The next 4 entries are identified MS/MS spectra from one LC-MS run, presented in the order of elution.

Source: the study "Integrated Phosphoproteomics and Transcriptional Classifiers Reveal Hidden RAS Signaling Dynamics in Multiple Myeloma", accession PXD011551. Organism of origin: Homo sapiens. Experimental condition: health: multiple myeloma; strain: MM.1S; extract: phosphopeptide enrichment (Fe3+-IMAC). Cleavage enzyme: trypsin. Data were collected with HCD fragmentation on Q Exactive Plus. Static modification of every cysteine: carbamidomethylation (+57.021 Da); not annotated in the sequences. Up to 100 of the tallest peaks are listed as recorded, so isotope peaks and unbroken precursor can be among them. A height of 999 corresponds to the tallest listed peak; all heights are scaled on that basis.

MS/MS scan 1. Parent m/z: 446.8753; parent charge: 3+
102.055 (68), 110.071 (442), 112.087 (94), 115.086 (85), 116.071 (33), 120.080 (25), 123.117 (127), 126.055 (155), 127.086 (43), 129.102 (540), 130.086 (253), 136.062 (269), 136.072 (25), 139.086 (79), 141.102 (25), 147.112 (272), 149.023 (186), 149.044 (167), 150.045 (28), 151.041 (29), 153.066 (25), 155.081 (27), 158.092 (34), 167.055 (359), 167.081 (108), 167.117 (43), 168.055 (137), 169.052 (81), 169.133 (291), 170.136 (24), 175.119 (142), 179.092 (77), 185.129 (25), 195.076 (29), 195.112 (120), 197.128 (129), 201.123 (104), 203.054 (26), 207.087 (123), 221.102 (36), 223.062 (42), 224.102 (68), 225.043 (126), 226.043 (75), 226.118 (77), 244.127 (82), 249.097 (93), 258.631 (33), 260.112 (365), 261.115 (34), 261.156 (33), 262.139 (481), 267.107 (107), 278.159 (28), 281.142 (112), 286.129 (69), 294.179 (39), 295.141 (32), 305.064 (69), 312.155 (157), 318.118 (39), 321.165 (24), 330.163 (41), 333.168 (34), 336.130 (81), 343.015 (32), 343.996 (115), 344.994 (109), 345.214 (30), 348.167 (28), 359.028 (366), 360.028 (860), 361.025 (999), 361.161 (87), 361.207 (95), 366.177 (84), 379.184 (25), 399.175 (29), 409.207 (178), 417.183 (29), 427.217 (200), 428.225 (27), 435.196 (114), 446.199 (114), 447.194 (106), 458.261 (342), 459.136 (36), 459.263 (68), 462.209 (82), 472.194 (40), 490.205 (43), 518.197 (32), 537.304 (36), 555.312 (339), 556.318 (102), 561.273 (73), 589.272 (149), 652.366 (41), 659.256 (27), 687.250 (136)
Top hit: VEHS[Phospho]PGPPPVDK
Assignment confidence: 0.99
Molecular formula: C56H88N15O21P; Monoisotopic mass: 1337.6017 Da; Protein: YY1-associated protein 1 (YY1AP1, Q9H869); Position in protein: 721-732; Order not shown by the fragments: V1-H3, S4-G6
Annotation:
147.11	y1
262.14	y2
361.21	y3
458.26	y4
555.31	y5
278.16	y5^2
652.37	y6
366.18	b3
687.25	b6
129.10	y1-18
130.09	y1-17
244.13	y2-18
537.30	y5-18
348.17	b3-18
435.20	b4-98
589.27	b6-98
295.14	b6-98^2
201.12	a2
659.26	a6
294.18	PPV internal
312.16	PVD internal
409.21	PPVD internal
459.14	HS[Phospho]PG internal
102.06	imm E
110.07	imm H
459.26	y4 isotope
556.32	y5 isotope

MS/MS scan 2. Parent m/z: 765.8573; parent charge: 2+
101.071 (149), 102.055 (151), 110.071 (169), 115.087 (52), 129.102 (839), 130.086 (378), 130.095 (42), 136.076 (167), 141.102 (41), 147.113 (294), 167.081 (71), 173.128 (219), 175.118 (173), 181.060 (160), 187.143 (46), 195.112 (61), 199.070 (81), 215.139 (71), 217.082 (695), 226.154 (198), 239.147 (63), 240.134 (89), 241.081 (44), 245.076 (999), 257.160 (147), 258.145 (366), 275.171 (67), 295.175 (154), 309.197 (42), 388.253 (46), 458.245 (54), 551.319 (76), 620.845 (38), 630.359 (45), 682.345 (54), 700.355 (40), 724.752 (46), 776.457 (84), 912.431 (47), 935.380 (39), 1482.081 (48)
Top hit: DELTES[Phospho]PKYIQK
Assignment confidence: 0.85
Alternative assignments: DELT[Phospho]ESPKYIQK, 0.10
Molecular formula: C64H104N15O26P; Monoisotopic mass: 1529.7015 Da; Protein: SERPINE1 mRNA-binding protein 1 (SERBP1, Q8NC51); Position in protein: 229-240; Order not shown by the fragments: D1-E2, L3-S6, P7-K8
Annotation under the best match:
147.11	y1
275.17	y2
388.25	y3
551.32	y4
776.46	y6
245.08	b2
129.10	y1-18
130.09	y1-17
257.16	y2-18
258.15	y2-17
217.08	a2
187.14	LT-28 internal
215.14	LT internal
226.15	PK internal
630.36	PKYIQ internal
101.07	imm Q
102.06	imm E
136.08	imm Y

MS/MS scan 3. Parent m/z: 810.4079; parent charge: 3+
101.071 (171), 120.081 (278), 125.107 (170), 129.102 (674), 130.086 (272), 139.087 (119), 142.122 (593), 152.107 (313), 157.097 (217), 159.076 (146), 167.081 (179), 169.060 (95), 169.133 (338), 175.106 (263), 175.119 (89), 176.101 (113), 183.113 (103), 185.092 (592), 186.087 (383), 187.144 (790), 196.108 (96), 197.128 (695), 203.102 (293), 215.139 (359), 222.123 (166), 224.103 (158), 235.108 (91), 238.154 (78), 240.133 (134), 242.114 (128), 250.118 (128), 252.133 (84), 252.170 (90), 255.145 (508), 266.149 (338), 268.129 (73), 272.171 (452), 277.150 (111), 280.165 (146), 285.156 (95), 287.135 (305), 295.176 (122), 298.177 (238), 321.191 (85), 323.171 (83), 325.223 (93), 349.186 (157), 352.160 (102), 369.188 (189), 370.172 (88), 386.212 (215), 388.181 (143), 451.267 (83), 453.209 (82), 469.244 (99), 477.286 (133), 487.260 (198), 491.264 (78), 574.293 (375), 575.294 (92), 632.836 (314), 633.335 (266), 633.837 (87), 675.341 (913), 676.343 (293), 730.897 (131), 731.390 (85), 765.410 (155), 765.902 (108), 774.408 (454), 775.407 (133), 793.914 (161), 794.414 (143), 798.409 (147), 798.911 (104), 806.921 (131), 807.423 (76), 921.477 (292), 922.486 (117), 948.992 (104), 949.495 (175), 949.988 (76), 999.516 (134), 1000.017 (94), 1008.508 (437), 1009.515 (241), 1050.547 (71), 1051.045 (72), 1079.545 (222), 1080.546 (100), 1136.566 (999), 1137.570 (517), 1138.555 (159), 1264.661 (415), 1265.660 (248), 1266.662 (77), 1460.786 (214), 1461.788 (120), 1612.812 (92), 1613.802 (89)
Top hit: LTTTGQVTS[Phospho]PVKGASFVTSTNPR
Assignment confidence: 0.95
Molecular formula: C101H170N29O38P; Monoisotopic mass: 2428.1999 Da; Protein: DNA ligase 3 (LIG3, P49916); Position in protein: 202-224; Order not shown by the fragments: L1-T2, T3-S9, P10-V11
Annotation:
175.12	y1
272.17	y2
386.21	y3
487.26	y4
574.29	y5
675.34	y6
774.41	y7
921.48	y8
1008.51	y9
1079.55	y10
1136.57	y11
1264.66	y12
632.84	y12^2
1460.79	y14
730.90	y14^2
215.14	b2
255.15	y2-17
369.19	y3-17
765.41	y15-98^2
197.13	b2-18
298.18	b3-18
187.14	a2
159.08	TG internal
175.11	TT-28 internal
185.09	TT-18 internal
186.09	GQ internal
203.10	TT internal
235.11	SF internal
285.16	GQV internal
287.14	TGQ internal
325.22	PVK internal
388.18	TTGQ internal
101.07	imm Q
120.08	imm F
575.29	y5 isotope
633.34	y12^2 isotope
633.84	y12^2 2nd isotope
676.34	y6 isotope
775.41	y7 isotope
922.49	y8 isotope
1009.52	y9 isotope
1080.55	y10 isotope
1137.57	y11 isotope
1265.66	y12 isotope
1266.66	y12 2nd isotope
1461.79	y14 isotope

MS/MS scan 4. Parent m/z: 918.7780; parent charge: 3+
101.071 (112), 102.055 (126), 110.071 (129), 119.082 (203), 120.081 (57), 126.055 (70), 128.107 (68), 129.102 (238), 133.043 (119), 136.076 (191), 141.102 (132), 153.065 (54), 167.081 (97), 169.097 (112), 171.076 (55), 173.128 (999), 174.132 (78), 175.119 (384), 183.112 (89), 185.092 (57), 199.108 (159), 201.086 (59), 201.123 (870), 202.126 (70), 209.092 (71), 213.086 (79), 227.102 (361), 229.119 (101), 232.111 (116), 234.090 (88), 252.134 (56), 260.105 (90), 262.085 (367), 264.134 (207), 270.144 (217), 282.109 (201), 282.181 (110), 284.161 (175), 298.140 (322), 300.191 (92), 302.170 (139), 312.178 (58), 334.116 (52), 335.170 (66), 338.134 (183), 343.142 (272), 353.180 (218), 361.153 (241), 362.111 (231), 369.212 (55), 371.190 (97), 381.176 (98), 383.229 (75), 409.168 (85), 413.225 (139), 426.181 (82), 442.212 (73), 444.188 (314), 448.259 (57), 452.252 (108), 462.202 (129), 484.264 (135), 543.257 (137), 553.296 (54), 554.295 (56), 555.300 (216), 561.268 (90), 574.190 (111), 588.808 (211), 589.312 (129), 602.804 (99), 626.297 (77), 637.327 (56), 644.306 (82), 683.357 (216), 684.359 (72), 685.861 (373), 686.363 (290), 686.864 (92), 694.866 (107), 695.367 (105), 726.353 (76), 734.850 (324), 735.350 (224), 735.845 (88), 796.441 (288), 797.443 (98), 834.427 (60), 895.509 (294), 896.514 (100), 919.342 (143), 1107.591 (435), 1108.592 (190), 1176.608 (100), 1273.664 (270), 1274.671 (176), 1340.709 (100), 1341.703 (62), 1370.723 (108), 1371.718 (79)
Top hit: TVTCVTVVEPEAPPS[Phospho]PDVLQAATHR
Assignment confidence: 0.99
Molecular formula: C115H189N32O42PS; Monoisotopic mass: 2753.3095 Da; Protein: PHD and RING finger domain-containing protein 1 (PHRF1, Q9P1Y6); Position in protein: 959-983; Order not shown by the fragments: T1-V2, T6-A12, P13-S15, P16-D17
Annotation:
175.12	y1
312.18	y2
413.23	y3
484.26	y4
555.30	y5
683.36	y6
796.44	y7
895.51	y8
448.26	y8^2
1107.59	y10
554.30	y10^2
734.85	y13^2
201.12	b2
302.17	b3
462.20	b4
561.27	b5
1176.61	y11-98
588.81	y11-98^2
1273.66	y12-98
1370.72	y13-98
685.86	y13-98^2
834.43	y16-98^2
183.11	b2-18
284.16	b3-18
444.19	b4-18
543.26	b5-18
644.31	b6-18
173.13	a2
141.10	AP-28 internal
169.10	AP internal
185.09	PD-28 internal
199.11	EP-28 internal
201.09	EA internal
209.09	EP-18 internal
213.09	PD internal
227.10	EP internal
229.12	VE internal
232.11	CV-28 internal
234.09	TC-28 internal
260.11	CV internal
262.09	TC internal
282.18	VTV-18 internal
298.14	PEA internal
300.19	VTV internal
343.14	VTC-18 internal
361.15	VTC internal
362.11	PPS[Phospho] internal
553.30	PDVLQ internal
574.19	PPS[Phospho]PD internal
101.07	imm Q
102.06	imm E
110.07	imm H
133.04	imm C(cam)
174.13	a2 isotope
202.13	b2 isotope
589.31	y11-98^2 isotope
684.36	y6 isotope
686.36	y13-98^2 isotope
686.86	y13-98^2 2nd isotope
735.35	y13^2 isotope
735.85	y13^2 2nd isotope
797.44	y7 isotope
896.51	y8 isotope
1108.59	y10 isotope
1274.67	y12-98 isotope
1371.72	y13-98 isotope